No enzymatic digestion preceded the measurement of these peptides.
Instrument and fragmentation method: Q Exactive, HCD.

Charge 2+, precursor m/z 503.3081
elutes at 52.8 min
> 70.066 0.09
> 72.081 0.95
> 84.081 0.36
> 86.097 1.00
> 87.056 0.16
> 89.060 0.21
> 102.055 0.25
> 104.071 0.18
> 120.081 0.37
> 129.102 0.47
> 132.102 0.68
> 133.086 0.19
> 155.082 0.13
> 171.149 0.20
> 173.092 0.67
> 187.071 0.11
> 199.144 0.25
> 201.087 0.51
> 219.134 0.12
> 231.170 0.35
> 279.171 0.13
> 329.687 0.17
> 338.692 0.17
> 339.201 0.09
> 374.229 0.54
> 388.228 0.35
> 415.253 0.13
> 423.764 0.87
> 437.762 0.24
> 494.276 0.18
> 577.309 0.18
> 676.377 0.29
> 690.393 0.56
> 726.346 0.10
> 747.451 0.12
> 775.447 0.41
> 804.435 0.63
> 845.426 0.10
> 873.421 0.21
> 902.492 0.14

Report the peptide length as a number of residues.
Residues: 8.

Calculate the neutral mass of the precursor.
Computed: 1004.602 Da. Method: (m/z − 1.00728) × 2.

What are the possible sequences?
1. REYKVVVL (confidence 0.95)

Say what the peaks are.
Imm-V 72.08
Imm-K-NH3 84.08
Imm-L/I 86.10
Imm-E 102.06
y(1) 132.10
y(2) 231.17
b(5)-H2O++ 329.69
b(5)++ 338.69
b(6)++ 388.23
b(7)++ 437.76
b(4) 577.31
b(5) 676.38
a(6) 747.45
b(6) 775.45

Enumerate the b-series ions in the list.
b4, b5, b6 and b7.

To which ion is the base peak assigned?
At m/z 86.097 the ion is Imm-L/I, which denotes the immonium ion of leucine or isoleucine.

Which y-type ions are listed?
y1 and y2.

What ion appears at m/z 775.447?
The ion observed at m/z 775.447 is b(6). It represents the first 6 residues (REYKVV), charge 1+.